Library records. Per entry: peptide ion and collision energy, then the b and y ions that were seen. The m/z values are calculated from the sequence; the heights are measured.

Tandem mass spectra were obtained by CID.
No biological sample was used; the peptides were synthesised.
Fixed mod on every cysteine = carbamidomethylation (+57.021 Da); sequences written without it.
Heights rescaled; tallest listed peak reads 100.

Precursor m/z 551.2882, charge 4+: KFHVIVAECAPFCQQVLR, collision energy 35
175.119 5 (y1+)
209.132 1 (b5+++)
242.155 2 (b6+++)
258.169 1 (y4++)
276.171 1 (b2+)
288.203 14 (y2+)
313.195 8 (b5++)
322.198 3 (y5++)
362.192 5 (b9+++)
362.729 5 (b6++)
385.871 8 (b10+++)
387.271 22 (y3+)
398.247 4 (b7++)
402.213 13 (y6++)
418.222 15 (b11+++)
462.769 7 (b8++)
467.245 22 (b12+++)
475.747 2 (y7++)
512.298 4 (b4+)
515.330 32 (y4+)
520.588 62 (b13+++)
524.274 68 (y8++)
542.784 45 (b9++)
563.274 8 (b14+++)
578.303 100 (b10++)
625.382 4 (b5+)
626.829 14 (b11++)
638.983 25 (b16+++)
639.808 10 (y10++)
643.389 37 (y5+)
676.678 23 (b17+++)
700.363 26 (b12++)
704.329 4 (y11++)
724.450 6 (b6+)
739.848 1 (y12++)
780.379 21 (b13++)
789.382 5 (y13++)
795.488 1 (b7+)
803.419 22 (y6+)
844.408 5 (b14++)
895.458 1 (y15++)
908.437 3 (b15++)
924.530 1 (b8+)
950.488 2 (y7+)
1037.522 1 (y17++)
1047.540 9 (y8+)
1155.598 1 (b10+)

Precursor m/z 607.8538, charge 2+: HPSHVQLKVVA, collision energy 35
189.123 1 (y2+)
235.119 14 (b2+)
288.192 2 (y3+)
329.218 1 (y6++)
343.672 2 (b6++)
400.214 3 (b7++)
416.287 4 (y4+)
447.282 7 (y8++)
459.210 3 (b4+)
464.262 10 (b8++)
490.798 7 (y9++)
513.796 29 (b9++)
529.371 4 (y5+)
539.324 23 (y10++)
558.278 3 (b5+)
563.330 100 (b10++)
657.429 3 (y6+)
686.337 3 (b6+)
756.498 1 (y7+)
799.421 8 (b7+)
893.557 4 (y8+)
927.516 3 (b8+)
980.589 12 (y9+)
1026.584 1 (b9+)
1077.641 1 (y10+)

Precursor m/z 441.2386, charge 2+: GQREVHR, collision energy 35
175.119 53 (y1+)
186.087 4 (b2+)
236.119 1 (b4++)
312.178 9 (y2+)
342.188 9 (b3+)
348.699 5 (y5++)
354.183 17 (b6++)
411.246 71 (y3+)
412.728 29 (y6++)
471.231 14 (b4+)
540.289 14 (y4+)
570.299 8 (b5+)
696.390 1 (y5+)
707.358 100 (b6+)
824.449 1 (y6+)

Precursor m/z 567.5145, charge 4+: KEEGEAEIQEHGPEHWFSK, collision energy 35
191.110 1 (y3++)
194.097 1 (b3++)
234.145 7 (y2+)
235.455 2 (y5+++)
258.145 5 (b2+)
278.470 1 (y6+++)
284.150 1 (y4++)
287.129 1 (b5++)
310.820 1 (y7+++)
329.828 1 (y8+++)
352.679 12 (y5++)
375.514 5 (y9+++)
381.213 9 (y3+)
387.169 11 (b7++)
387.187 11 (b3+)
417.201 1 (y6++)
418.528 1 (y10+++)
427.530 3 (b11+++)
443.711 8 (b8++)
444.209 8 (b4+)
461.214 5 (y11+++)
465.727 5 (y7++)
494.238 13 (y8++)
498.909 74 (y12+++)
562.767 2 (y9++)
567.293 1 (y4+)
567.589 1 (b15+++)
573.251 15 (b5+)
608.616 1 (y15+++)
627.289 46 (y10++)
627.624 46 (y16+++)
629.615 12 (b16+++)
640.791 7 (b11++)
644.289 25 (b6+)
669.302 8 (b12++)
670.638 3 (y17+++)
678.638 7 (b17+++)
691.318 63 (y11++)
704.352 8 (y5+)
707.648 66 (b18+++)
747.860 100 (y12++)
773.331 70 (b7+)
782.350 27 (b14++)
812.381 35 (y13++)
833.394 2 (y6+)
847.900 28 (y14++)
850.879 13 (b15++)
886.415 9 (b8+)
912.421 1 (y15++)
930.447 3 (y7+)
987.468 8 (y8+)
1005.453 2 (y17++)
1014.474 2 (b9+)
1017.453 1 (b17++)
1124.527 2 (y9+)
1143.516 2 (b10+)
1253.570 1 (y10+)
1280.575 1 (b11+)

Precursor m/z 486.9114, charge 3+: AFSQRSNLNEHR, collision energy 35
156.593 1 (y2++)
175.119 1 (y1+)
219.113 6 (b2+)
221.114 1 (y3++)
278.135 1 (y4++)
295.656 1 (b5++)
306.145 1 (b3+)
312.178 3 (y2+)
334.677 1 (y5++)
339.172 1 (b6++)
391.699 1 (y6++)
396.193 1 (b7++)
434.203 1 (b4+)
435.215 1 (y7++)
441.220 3 (y3+)
452.735 3 (b8++)
509.757 1 (b9++)
513.265 2 (y8++)
555.263 7 (y4+)
574.278 1 (b10++)
577.295 4 (y9++)
590.305 1 (b5+)
620.811 100 (y10++)
642.808 1 (b11++)
668.347 1 (y5+)
677.337 1 (b6+)
694.345 5 (y11++)
782.390 1 (y6+)
791.379 1 (b7+)
869.422 1 (y7+)
904.464 1 (b8+)
1018.506 1 (b9+)
1147.549 1 (b10+)

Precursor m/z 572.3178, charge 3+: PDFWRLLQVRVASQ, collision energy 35
213.087 8 (b2+)
234.108 6 (y2+)
280.661 1 (y5++)
305.146 1 (y3+)
330.195 1 (y6++)
351.672 2 (b5++)
360.155 3 (b3+)
394.225 3 (y7++)
404.214 1 (y4+)
408.214 6 (b6++)
450.767 16 (y8++)
464.756 11 (b7++)
507.309 1 (y9++)
528.785 7 (b8++)
546.235 2 (b4+)
560.315 14 (y5+)
578.319 1 (b9++)
585.359 4 (y10++)
656.370 7 (b10++)
659.383 10 (y6+)
678.399 15 (y11++)
702.336 2 (b5+)
705.904 6 (b11++)
741.422 27 (b12++)
751.933 100 (y12++)
784.938 54 (b13++)
787.442 17 (y7+)
809.447 66 (y13++)
815.420 4 (b6+)
900.526 1 (y8+)
928.504 3 (b7+)
1013.610 1 (y9+)
1056.562 1 (b8+)
1155.631 1 (b9+)
1410.800 1 (b11+)

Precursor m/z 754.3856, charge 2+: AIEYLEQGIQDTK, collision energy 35
248.160 10 (y2+)
314.171 10 (b3+)
331.179 1 (y6++)
363.187 31 (y3+)
395.209 1 (y7++)
459.730 5 (y8++)
477.234 26 (b4+)
491.246 54 (y4+)
516.272 1 (y9++)
590.318 43 (b5+)
597.804 8 (y10++)
604.330 16 (y5+)
661.352 100 (y6+)
662.325 53 (y11++)
718.867 4 (y12++)
719.361 41 (b6+)
789.410 42 (y7+)
847.420 54 (b7+)
904.441 19 (b8+)
918.453 94 (y8+)
1017.525 70 (b9+)
1031.537 37 (y9+)
1145.584 39 (b10+)
1194.600 39 (y10+)
1260.611 21 (b11+)
1323.643 11 (y11+)
1361.658 24 (b12+)